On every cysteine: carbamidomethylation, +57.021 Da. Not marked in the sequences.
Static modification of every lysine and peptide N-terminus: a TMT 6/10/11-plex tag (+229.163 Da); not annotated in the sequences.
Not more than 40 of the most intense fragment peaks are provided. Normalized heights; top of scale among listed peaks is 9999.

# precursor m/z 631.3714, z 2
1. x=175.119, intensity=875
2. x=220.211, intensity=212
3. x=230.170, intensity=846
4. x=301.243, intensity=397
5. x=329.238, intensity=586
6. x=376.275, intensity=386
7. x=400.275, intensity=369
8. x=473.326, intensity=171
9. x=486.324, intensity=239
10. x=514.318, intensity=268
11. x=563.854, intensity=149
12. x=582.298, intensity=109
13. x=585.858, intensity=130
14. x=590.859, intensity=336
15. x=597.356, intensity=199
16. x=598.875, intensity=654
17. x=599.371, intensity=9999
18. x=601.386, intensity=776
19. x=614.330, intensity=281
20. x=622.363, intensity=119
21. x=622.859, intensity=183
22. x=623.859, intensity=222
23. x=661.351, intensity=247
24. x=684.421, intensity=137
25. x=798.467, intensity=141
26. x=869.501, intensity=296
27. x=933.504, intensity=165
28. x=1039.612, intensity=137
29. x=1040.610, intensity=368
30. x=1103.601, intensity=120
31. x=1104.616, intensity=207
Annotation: y1 +K 376.275, y4 +PGA 601.386, y7 +ANM(ox) 933.504, b1 +V 329.238, b2 +A 400.275, b3 +N 514.318, b4 +M(ox) 661.351, y5-CH4SO 684.421, y6-CH4SO 798.467, y7-CH4SO 869.501, b4-CH4SO 597.356, a1 301.243, a3 486.324, parent-CH4SO²⁺ 599.371, parent-H2O²⁺ 622.363, parent-NH3²⁺ 622.859, whole tag 230.170
Peptide: VANM(ox)PGAK
ID confidence: 0.99
Matched intensity: 79%
Bond coverage: 5 of 7
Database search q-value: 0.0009

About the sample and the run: This one is from Oceanidesulfovibrio marinus. The sample: run type: fraction series; strain: CS1; material: cells. Enzyme: trypsin. Fragmentation by HCD; spectra measured on Q Exactive Plus.